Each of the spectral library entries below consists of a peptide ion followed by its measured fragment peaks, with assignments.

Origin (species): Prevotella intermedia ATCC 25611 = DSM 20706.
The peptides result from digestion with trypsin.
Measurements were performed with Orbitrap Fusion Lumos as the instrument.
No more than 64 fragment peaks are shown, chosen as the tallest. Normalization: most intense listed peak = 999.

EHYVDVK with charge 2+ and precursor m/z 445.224
84.044 66 E-H2O immonium
84.080 320 K-NH3 immonium
86.093 55
86.096 999
99.091 57
100.075 230
101.071 45
101.107 53 K immonium
102.055 117 a1
110.071 349 H immonium
120.080 49
129.102 854 y1-H2O
130.086 340 y1-NH3
136.075 127 Y immonium
138.055 42
143.118 43
147.112 639 y1
147.119 46
157.133 114
166.061 83
173.128 51
175.119 231
176.082 59
178.243 61
185.128 82
197.128 95
201.123 90
214.154 41
215.139 435
221.103 292
235.144 57
239.114 52 a2
243.134 236
244.165 76
246.181 652 y2
249.098 572 b2-H2O
250.082 59
251.150 63
267.109 366 b2
272.135 53
275.207 44
301.130 61
304.161 56
361.208 90 y3
378.166 157 internal-YVD
380.701 48 y6^2+
412.162 202 b3-H2O
417.221 84
430.172 202 b3
436.219 46 precursor-H2O^2+
511.229 75 b4-H2O
515.224 120 internal-HYVD
546.264 208
548.282 65
576.264 52
623.341 163 y5
626.258 173 b5-H2O
628.302 46
644.266 69 b5
645.332 512
705.305 143
756.359 51
774.376 182
776.343 123
Assignment confidence: almost certain

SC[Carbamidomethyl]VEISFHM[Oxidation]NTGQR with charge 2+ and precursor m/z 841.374
105.065 299
107.468 48
107.479 48
110.071 103 H immonium
121.712 46
129.102 55
129.285 62
132.049 48
136.188 56
141.636 59
175.119 324 y1
178.245 162
201.124 77
213.033 103
220.075 151 a2
229.118 151
240.096 70
247.698 66
248.070 999 b2
250.401 74
256.129 503
326.135 73
341.218 75
342.201 85 internal-VEI
347.139 514 b3
360.199 90 y3
389.149 109 internal-C[Carbamidomethyl]VE
450.271 95
461.244 132 y4
469.322 71
476.181 484 b4
542.262 81
547.754 93
575.290 186 y5
587.299 78
636.817 92
658.327 345 y6-CH4SO
669.316 94
685.842 126
722.325 209 y6
788.919 81
795.386 321 y7-CH4SO
809.378 424 precursor-CH4SO^2+
824.392 176
824.485 319
859.383 299 y7
942.454 378 y8-CH4SO
1006.451 176 y8
1007.469 83
1029.487 959 y9-CH4SO
1093.483 371 y9
1142.569 290 y10-CH4SO
1143.571 330 y10-CH4SO 13C
1206.576 220 y10
1271.611 378 y11-CH4SO
1335.627 104
1336.616 110
1339.120 94
1370.684 169 y12-CH4SO
1532.606 84
Assignment confidence: almost certain